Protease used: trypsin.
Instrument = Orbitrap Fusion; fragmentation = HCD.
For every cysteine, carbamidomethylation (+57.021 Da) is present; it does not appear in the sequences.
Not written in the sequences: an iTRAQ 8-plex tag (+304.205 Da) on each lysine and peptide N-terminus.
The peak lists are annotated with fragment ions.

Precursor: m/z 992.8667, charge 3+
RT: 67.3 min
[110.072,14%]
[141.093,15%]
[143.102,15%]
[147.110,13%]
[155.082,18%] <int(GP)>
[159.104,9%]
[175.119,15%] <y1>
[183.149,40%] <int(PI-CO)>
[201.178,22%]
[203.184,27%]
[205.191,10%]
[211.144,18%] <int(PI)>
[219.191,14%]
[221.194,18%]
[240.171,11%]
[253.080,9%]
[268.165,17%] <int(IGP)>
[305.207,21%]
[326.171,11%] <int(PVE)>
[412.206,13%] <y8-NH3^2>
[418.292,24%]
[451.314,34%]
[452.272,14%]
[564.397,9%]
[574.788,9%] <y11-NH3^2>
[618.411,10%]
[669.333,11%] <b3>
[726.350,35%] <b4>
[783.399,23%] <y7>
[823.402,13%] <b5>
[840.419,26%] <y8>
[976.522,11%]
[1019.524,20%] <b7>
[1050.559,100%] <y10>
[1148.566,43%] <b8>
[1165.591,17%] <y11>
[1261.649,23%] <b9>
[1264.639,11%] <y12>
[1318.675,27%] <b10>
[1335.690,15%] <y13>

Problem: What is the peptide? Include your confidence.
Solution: FGCGPPVEIGPILAVDPLGPPTSPER
How sure: 0.99
Alternatives: none in contention

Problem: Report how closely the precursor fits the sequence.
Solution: Since the calculated m/z is 992.8651, the error works out to +1.7 ppm.

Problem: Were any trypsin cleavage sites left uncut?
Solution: Zero.